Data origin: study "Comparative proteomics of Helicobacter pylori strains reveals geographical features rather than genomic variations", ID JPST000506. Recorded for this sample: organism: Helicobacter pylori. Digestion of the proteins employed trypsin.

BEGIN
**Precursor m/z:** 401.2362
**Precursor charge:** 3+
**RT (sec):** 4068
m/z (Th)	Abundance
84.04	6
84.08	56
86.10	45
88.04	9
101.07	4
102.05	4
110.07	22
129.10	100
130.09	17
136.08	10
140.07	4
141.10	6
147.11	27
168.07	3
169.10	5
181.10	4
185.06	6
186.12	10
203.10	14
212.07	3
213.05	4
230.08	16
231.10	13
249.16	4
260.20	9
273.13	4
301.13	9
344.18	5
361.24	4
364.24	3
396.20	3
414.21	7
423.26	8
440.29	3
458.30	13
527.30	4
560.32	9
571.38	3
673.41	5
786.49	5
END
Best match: GKTELIHYIK
Probability correct: 99%
PTMs: none | Chemical formula: C56H92N14O15 | Mass error: +0.1 ppm | Bonds covered: 7 of 9 | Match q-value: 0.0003 | Protein: Phosphoenolpyruvate synthase (ppsA, P56070) | Order taken from the database: G1-K2, T3-E4
Labelled peaks: 84.04 [immonium E-18], 84.08 [immonium K-17], 86.10 [immonium L/I], 102.05 [immonium E], 110.07 [immonium H], 129.10 [y1-18], 130.09 [y1-17], 136.08 [immonium Y], 147.11 [y1], 169.10 [b2-17], 186.12 [b2], 260.20 [y2], 344.18 [int(TEL)], 364.24 [int(LIH)], 414.21 [int(IHY)], 423.26 [y3], 527.30 [int(LIHY)], 560.32 [y4], 673.41 [y5], 786.49 [y6]